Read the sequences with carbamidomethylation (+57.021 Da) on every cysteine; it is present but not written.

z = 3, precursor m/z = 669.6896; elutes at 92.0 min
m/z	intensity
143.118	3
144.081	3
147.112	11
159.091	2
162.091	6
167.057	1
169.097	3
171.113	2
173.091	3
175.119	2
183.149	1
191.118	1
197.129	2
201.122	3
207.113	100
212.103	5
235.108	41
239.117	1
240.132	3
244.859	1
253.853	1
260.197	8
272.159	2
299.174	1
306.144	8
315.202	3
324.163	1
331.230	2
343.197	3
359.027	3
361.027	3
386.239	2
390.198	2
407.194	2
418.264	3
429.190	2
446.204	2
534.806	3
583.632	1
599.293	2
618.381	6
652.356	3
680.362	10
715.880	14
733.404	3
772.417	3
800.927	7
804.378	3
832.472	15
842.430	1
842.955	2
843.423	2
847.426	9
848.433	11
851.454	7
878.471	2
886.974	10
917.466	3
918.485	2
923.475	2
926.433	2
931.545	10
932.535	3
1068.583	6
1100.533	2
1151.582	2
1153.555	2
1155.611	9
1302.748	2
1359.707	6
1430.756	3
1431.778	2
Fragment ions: y1 +K (147.112) | y2 +I (260.197) | y3 +A (331.230) | y4 +S (418.264) | y6 +SL (618.381) | y7 +D (733.404) | y8 +V (832.472) | y9 +V (931.545) | y10 +H (1068.583) | y10++ (534.806) | y11 +S (1155.611) | y13 +GF (1359.707) | y13++ (680.362) | y14 +A (1430.756) | y14++ (715.880) | y15++ +I (772.417) | y16++ +G (800.927) | y17++ +T (851.454) | y18++ +A (886.974) | b2 +SF (235.108) | b3 +A (306.144) | b4 +T (407.194) | y4-NH3++ (201.122) | y17-NH3++ (842.955) | y18-NH3++ (878.471) | b5-H2O (446.204) | a2 (207.113) | internal GI-CO (143.118) | internal GI (171.113) | internal AT (173.091) | internal TGI (272.159) | internal SHV (324.163) | internal ATGI (343.197)
Rank 1: SFATGIAGFSHVVDSLSAIK [0.99]
Bond coverage: 16 of 19
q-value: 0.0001
Precursor neutral mass: 2006.047 Da
Residues the ladder does not order: S1-F2, G8-F9, S15-L16

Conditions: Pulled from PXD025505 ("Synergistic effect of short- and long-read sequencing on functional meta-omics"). The study compares short-read, long-read and hybrid metagenomic assemblies for gene and protein prediction. For one human fecal sample from a healthy volunteer, metatranscriptomic and metaproteomic data were used to check the metagenome-based protein predictions. The single metaproteomic run is searched against the predicted protein databases. Sample details: organism: human gut metagenome; material: feces; clinical group: healthy; extract: protein fraction from sequential DNA/RNA/protein extraction, in-gel tryptic digest. The digest was prepared with trypsin. Source instrument: Q Exactive HF.